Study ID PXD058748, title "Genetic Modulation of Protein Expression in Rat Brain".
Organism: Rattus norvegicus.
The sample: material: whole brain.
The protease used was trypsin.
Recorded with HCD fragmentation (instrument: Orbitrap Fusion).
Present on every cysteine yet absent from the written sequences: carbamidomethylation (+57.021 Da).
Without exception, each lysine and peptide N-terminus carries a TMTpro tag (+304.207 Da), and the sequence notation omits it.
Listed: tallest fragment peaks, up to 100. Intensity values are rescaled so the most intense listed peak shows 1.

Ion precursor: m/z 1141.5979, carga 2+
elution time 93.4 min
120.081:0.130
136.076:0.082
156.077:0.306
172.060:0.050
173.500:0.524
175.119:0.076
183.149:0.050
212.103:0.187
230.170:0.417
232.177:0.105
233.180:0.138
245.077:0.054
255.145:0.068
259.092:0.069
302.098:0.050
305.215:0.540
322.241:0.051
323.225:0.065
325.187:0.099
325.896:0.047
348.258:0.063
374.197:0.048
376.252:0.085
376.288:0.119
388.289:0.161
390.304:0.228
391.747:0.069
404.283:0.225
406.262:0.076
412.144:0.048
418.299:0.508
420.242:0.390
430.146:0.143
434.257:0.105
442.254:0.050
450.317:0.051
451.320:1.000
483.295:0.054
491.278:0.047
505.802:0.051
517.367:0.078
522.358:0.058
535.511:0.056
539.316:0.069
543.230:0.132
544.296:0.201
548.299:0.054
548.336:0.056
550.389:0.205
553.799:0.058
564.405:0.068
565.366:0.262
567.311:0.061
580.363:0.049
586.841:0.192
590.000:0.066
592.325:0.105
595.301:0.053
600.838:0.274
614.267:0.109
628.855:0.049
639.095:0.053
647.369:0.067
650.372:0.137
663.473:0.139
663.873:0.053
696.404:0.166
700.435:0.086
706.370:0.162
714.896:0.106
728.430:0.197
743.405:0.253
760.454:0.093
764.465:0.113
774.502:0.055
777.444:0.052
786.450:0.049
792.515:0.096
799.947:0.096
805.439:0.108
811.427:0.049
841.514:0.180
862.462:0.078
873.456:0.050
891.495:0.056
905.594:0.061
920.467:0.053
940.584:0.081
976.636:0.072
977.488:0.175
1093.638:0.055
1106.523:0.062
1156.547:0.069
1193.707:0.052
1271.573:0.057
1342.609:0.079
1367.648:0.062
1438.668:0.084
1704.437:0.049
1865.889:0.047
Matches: {"IFYLVADSEEDMNK": "high"}
Chemical formula: C90[13C]14H162N18[15N]4O32S | Mass error: +0.7 ppm | Bond coverage: 10 of 13 | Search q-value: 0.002 | Precursor neutral mass: 2281.181 Da
Peak identities: 451.32 y1, 305.22 tag ion, 418.30 b1, 565.37 b2, 390.30 a1, 728.43 b3, 841.51 b4, 696.40 y3, 120.08 imm. F, 700.44 a3, 136.08 imm. Y, 940.58 b5, 1342.61 y9, 1156.55 y7, 1271.57 y8, 548.34 y2-17, 811.43 y4